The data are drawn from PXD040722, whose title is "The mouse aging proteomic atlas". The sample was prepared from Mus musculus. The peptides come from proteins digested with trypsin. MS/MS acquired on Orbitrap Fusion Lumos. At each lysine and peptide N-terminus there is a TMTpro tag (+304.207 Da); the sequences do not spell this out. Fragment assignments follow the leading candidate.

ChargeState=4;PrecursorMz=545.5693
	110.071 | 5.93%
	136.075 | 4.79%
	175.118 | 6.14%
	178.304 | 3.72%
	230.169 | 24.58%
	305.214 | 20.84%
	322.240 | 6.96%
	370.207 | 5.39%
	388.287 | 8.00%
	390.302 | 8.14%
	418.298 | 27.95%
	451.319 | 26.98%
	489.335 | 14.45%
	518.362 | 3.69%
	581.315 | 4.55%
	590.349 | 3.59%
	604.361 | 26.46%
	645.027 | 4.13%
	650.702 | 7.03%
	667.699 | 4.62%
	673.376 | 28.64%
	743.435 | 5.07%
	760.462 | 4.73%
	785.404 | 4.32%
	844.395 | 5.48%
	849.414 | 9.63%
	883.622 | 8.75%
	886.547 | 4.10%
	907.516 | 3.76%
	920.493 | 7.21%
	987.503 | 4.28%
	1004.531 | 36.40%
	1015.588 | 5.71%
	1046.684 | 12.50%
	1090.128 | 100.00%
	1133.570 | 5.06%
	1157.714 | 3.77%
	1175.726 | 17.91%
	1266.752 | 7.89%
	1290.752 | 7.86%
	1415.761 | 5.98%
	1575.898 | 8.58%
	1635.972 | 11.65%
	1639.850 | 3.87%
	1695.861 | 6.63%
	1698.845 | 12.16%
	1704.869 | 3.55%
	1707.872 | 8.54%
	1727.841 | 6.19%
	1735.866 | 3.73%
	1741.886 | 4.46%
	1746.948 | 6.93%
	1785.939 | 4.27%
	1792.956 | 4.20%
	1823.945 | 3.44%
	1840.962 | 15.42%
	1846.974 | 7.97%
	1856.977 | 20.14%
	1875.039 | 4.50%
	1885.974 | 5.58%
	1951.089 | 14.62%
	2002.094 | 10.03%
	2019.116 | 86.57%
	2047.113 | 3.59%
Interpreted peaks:
mz,ion
136.075,immonium Y
305.214,whole tag
390.302,a1
418.298,b1
451.319,y1
489.335,b2
604.361,b3
743.435,b4-NH3
760.462,b4
883.622,y2
987.503,b6-NH3
1004.531,b6
1046.684,y3
1090.128,prec++
1133.570,b7
1157.714,y4-H2O
1175.726,y4
1290.752,y5
1575.898,y7
Assignment: IADREDEYKK
Assignment confidence: 0.99
Modifications: only the fixed ones | Molecular formula: C78[13C]21H162N18[15N]6O29 | Monoisotopic mass: 2178.2466 Da | Protein match: Splicing factor 3B subunit 1 (Sf3b1, Q99NB9) | Order taken from the database: none